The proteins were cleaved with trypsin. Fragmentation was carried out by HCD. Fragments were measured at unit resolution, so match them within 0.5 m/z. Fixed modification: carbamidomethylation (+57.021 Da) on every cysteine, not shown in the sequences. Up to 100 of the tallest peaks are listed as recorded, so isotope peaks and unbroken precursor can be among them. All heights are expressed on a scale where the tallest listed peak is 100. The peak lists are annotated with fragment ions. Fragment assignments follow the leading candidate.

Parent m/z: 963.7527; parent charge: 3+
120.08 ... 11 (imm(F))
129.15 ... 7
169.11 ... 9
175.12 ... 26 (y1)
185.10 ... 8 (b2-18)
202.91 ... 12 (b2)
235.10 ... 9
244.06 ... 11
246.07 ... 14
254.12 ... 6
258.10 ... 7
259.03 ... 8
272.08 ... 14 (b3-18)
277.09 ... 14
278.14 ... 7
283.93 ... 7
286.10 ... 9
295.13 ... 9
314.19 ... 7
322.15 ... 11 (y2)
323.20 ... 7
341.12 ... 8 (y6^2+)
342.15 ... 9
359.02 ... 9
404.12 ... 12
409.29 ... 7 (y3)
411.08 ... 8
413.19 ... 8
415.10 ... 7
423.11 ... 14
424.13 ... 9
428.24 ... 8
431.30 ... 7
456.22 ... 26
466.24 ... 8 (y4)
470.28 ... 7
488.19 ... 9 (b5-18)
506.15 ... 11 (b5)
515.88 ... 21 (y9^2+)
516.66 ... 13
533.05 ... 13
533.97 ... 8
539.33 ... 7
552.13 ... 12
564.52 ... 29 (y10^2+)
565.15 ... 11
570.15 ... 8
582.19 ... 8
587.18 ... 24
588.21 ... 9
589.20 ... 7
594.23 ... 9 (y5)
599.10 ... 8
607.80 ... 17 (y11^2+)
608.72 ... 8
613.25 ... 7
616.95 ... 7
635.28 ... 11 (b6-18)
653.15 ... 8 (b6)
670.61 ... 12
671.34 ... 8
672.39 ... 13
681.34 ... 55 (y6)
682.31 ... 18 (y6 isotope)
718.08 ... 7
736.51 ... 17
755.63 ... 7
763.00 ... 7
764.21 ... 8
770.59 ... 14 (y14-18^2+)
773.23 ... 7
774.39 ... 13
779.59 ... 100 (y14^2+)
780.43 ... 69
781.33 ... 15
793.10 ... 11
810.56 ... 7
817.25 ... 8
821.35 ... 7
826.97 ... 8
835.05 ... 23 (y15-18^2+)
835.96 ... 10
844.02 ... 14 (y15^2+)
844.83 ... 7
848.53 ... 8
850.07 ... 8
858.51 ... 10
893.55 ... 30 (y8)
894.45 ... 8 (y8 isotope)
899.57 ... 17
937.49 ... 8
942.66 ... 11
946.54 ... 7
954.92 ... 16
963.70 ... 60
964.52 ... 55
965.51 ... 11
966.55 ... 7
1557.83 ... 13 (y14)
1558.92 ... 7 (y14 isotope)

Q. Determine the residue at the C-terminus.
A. R, that is, arginine.

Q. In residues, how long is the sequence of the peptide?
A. A total of 25 residues.

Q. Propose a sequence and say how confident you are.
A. DSSSEM[Oxidation]FCDQEPVFSPHLVSQGSFR [confident]

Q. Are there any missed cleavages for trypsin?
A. No missed sites.

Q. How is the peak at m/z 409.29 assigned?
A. At m/z 409.29: y3, corresponding to the last 3 residues (SFR), charge 1+.

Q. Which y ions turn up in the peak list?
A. y1, y2, y3, y4, y5, y6, y8, y9, y10, y11, y14 and y15.

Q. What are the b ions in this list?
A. b2, b5 and b6.